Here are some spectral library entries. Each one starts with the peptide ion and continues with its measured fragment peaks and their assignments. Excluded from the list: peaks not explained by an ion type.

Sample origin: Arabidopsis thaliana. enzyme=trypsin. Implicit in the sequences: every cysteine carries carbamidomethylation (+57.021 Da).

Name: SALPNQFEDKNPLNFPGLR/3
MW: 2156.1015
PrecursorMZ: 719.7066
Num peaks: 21
159.076 308 b2
175.118 284 y1
183.148 151 int LP-CO
211.143 161 int LP
212.102 275 int PN
272.161 158 b3
340.161 254 int PNQ
442.276 586 y4
457.266 234 y8 2+
589.342 358 y5
629.324 450 y16 3+
703.385 845 y6
773.901 133 y13 2+
816.463 161 y7
829.425 194 y14-NH3 2+
837.930 126 y14 2+
838.431 146 y14 2+ iso1
894.954 224 y15 2+
913.521 772 y8
943.476 999 y16 2+
1027.563 220 y9
How sure: confident, 99%